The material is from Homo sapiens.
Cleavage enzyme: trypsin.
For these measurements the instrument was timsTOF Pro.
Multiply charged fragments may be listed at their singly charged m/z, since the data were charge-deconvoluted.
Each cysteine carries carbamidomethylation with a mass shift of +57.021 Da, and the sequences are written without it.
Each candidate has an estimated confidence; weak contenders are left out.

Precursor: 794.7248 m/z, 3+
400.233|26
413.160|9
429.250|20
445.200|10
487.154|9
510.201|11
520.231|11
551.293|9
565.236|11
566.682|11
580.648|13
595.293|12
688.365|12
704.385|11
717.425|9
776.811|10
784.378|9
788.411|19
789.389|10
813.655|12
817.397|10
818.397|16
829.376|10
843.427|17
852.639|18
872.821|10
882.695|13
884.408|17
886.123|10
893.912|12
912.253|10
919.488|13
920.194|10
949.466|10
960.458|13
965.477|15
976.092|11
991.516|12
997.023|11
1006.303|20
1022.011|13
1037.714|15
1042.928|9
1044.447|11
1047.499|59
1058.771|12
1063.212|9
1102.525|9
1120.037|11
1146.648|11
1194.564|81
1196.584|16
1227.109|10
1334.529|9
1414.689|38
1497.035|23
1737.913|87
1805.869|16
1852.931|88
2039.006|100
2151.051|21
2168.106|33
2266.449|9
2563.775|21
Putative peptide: SQQWDPLIYSSIFECKPQR
Certainty: 90%
Not ruled out: n/a
Mods: only the fixed ones | Molecular formula: C107H160N28O32S | Monoisotopic mass: 2381.1474 Da | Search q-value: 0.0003 | Protein: TBC1 domain family member 1 (TBC1D1, Q86TI0) | Neutral mass: 2381.153 Da | Stretches of unproven order: S1-Q3, P6-I8, Y9-F13, C15-K16, P17-R19
Peak identities:
400.233|26 = y3
413.160|9 = unassigned
429.250|20 = unassigned
445.200|10 = unassigned
487.154|9 = unassigned
510.201|11 = unassigned
520.231|11 = unassigned
551.293|9 = unassigned
565.236|11 = unassigned
566.682|11 = unassigned
580.648|13 = unassigned
595.293|12 = unassigned
688.365|12 = y5
704.385|11 = unassigned
717.425|9 = unassigned
776.811|10 = unassigned
784.378|9 = unassigned
788.411|19 = unassigned
789.389|10 = unassigned
813.655|12 = unassigned
817.397|10 = y6
818.397|16 = unassigned
829.376|10 = unassigned
843.427|17 = unassigned
852.639|18 = unassigned
872.821|10 = unassigned
882.695|13 = unassigned
884.408|17 = unassigned
886.123|10 = unassigned
893.912|12 = unassigned
912.253|10 = unassigned
919.488|13 = unassigned
920.194|10 = unassigned
949.466|10 = unassigned
960.458|13 = unassigned
965.477|15 = unassigned
976.092|11 = unassigned
991.516|12 = unassigned
997.023|11 = unassigned
1006.303|20 = unassigned
1022.011|13 = unassigned
1037.714|15 = unassigned
1042.928|9 = unassigned
1044.447|11 = unassigned
1047.499|59 = unassigned
1058.771|12 = unassigned
1063.212|9 = unassigned
1102.525|9 = unassigned
1120.037|11 = unassigned
1146.648|11 = unassigned
1194.564|81 = unassigned
1196.584|16 = unassigned
1227.109|10 = unassigned
1334.529|9 = unassigned
1414.689|38 = y11
1497.035|23 = unassigned
1737.913|87 = y14
1805.869|16 = unassigned
1852.931|88 = y15
2039.006|100 = y16
2151.051|21 = unassigned
2168.106|33 = unassigned
2266.449|9 = unassigned
2563.775|21 = unassigned